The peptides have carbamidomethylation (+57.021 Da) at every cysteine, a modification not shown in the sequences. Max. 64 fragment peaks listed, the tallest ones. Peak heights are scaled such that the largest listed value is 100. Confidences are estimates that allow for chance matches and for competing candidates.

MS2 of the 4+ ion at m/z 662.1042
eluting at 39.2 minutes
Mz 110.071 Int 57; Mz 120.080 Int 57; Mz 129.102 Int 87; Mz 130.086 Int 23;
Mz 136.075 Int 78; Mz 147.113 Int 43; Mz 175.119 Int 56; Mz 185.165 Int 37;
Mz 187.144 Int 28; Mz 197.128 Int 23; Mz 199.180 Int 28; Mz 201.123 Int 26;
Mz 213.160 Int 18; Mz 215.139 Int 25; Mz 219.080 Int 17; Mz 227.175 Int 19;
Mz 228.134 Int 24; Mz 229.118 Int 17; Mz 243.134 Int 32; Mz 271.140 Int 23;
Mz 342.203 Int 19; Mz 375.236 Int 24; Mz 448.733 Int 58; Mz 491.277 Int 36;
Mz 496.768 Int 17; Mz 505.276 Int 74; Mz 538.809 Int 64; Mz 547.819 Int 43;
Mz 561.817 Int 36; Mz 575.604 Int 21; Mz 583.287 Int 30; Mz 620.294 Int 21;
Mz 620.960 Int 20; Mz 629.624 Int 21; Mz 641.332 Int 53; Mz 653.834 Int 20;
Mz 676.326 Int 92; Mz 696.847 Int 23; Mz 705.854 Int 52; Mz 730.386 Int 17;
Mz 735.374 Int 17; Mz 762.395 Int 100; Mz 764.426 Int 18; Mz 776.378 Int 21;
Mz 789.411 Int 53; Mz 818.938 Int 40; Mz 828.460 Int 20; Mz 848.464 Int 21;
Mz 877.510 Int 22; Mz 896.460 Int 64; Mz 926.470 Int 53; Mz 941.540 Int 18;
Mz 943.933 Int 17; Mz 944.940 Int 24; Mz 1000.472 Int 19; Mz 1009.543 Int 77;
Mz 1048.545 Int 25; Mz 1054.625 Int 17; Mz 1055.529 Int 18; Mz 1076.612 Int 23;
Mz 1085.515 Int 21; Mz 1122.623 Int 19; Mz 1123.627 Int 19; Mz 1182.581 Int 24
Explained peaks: 110.07 (H immonium), 175.12 (y1), 199.18 (int(LI-CO)), 201.12 (int(TV)), 215.14 (int(IE-CO)), 227.18 (int(LI)), 228.13 (int(VQ)), 229.12 (int(DL)), 243.13 (int(IE)), 342.20 (int(DLI)), 375.24 (y3), 448.73 (b8++), 505.28 (b9++), 561.82 (b10++), 583.29 (y10-NH3++), 641.33 (y11++), 676.33 (y6), 696.85 (y12-H2O++), 705.85 (y12++), 762.40 (y13++), 789.41 (y7), 818.94 (y14++), 896.46 (b8), 926.47 (y8), 1009.54 (b9), 1122.62 (b10), 1123.63 (b10 iso1), 1182.58 (y10)
Peptide call: VKRPNGEDLIIEVQQHIGEDTVR [0.99]
Mass error: -2.1 ppm
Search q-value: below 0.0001
Protein: ATP synthase subunit beta (atpD, A0A0H5B424)
Residues: 40-62
Taxon: Prevotella intermedia
Order not fixed by the main ion series: V1-D8, G18-D20, T21-V22

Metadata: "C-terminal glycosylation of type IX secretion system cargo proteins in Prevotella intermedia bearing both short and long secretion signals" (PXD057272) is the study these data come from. The sample comes from Prevotella intermedia ATCC 25611 = DSM 20706. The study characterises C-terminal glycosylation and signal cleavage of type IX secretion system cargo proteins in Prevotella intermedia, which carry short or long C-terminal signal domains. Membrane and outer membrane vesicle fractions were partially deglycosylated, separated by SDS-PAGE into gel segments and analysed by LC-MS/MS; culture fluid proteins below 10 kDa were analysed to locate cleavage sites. Experimental condition: strain: ATCC 25611; medium: brain-heart infusion and tryptic soy broth with hemin, vitamin K and cysteine; time: 24 h growth. Protease used: trypsin. Which instrument? Orbitrap Fusion Lumos.